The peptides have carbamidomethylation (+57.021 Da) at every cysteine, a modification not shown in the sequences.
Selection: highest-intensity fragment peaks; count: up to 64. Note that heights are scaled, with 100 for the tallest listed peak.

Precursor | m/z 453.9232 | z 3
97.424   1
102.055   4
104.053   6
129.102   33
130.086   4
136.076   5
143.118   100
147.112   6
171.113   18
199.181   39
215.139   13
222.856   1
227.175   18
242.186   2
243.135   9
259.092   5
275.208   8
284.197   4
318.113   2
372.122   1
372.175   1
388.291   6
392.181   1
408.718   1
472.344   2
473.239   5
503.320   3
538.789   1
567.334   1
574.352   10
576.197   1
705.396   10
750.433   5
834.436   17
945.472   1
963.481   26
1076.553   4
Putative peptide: GILLEEMADIKK
Match probability: 0.99
Calculated monoisotopic mass: 1358.7479 Da; Backbone bonds with an ion: 10 of 11; From protein: Succinyl-CoA ligase (ADP-forming) beta subunit (sucC, A0A060HDX2); Species: Nitrososphaera viennensis; Observed mass: 1358.748 Da; Stretches of unproven order: G1-I2
Peak assignments: 147.11: y1, 275.21: y2, 388.29: y3, 503.32: y4, 574.35: y5, 705.40: y6, 834.44: y7, 963.48: y8, 1076.55: y9, 538.79: y9++, 171.11: b2, 284.20: b3, 129.10: y1-H2O, 130.09: y1-NH3, 408.72: y7-H2O++, 945.47: y8-H2O, 473.24: y8-H2O++, 143.12: a2, 199.18: IL-CO internal, 215.14: LE-CO internal, 227.18: IL internal, 242.19: IK internal, 243.14: LE internal, 259.09: EE internal, 318.11: MAD internal, 372.18: LEE internal, 102.06: E immonium, 104.05: M immonium

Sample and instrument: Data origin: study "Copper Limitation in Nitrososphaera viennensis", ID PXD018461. organism=Nitrososphaera viennensis EN76. The study examines how the soil ammonia-oxidizing archaeon Nitrososphaera viennensis responds to copper limitation induced by the chelator TETA. Transcriptomics compared copper-limited and copper-replete cultures. Proteomics covered only two copper-limited cultures harvested on day 13, with no control proteomes. Recorded for this sample: strain: EN76; material: cells; treatment: copper limitation (TETA chelator); time: 13 days; extract: TRIzol protein extract. Proteins were proteolysed with trypsin. Source instrument: Q Exactive Plus. These are deconvoluted peaks, so an ion of higher charge, the precursor included, can appear at its 1+ m/z.